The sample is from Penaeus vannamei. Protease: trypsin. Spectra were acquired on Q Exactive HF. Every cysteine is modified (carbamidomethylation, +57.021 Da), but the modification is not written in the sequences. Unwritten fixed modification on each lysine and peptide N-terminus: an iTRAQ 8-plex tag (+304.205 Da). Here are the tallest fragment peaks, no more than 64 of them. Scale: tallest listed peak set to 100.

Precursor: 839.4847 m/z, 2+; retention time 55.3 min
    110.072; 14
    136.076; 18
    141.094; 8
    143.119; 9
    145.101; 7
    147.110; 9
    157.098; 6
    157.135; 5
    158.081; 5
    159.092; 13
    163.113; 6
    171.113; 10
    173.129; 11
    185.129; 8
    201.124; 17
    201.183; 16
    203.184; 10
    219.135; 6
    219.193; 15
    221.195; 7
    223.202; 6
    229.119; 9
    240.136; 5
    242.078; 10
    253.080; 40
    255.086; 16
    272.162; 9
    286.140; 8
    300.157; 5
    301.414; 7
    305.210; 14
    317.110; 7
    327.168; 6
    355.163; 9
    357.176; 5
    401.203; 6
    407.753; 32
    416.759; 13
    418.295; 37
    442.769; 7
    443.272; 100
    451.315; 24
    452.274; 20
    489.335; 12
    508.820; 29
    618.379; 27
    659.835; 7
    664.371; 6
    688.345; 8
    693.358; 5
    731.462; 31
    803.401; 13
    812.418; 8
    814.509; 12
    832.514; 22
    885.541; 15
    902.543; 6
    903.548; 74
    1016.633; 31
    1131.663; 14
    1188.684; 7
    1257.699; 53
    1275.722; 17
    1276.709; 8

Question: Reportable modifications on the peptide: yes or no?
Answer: No modification to report.

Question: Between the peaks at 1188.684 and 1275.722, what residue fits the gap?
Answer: That is a gap of 87.038, so it matches serine (S) (residue mass 87.032).

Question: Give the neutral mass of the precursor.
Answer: The neutral mass is 1676.955 Da, from (m/z − 1.00728) × 2.

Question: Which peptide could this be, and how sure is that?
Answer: {"IAEITAIDGSIAVT": "near certain, 99%"}

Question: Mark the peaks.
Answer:
- 201.124: y2-H2O
- 219.135: y2
- 272.162: y3-H2O
- 286.140: IDG internal
- 300.157: AID internal
- 357.176: AIDG internal
- 401.203: TAID internal
- 418.295: b1
- 489.335: b2
- 618.379: b3
- 731.462: b4
- 832.514: b5
- 885.541: b6-H2O
- 903.548: b6
- 1016.633: b7
- 1131.663: b8
- 1188.684: b9
- 1257.699: b10-H2O
- 1275.722: b10

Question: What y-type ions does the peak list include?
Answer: y2.

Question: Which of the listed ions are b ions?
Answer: b1, b2, b3, b4, b5, b6, b7, b8, b9 and b10.

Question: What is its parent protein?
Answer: Uncharacterized protein (C7M84_000468, A0A3R7PS20), residues 165 to 178.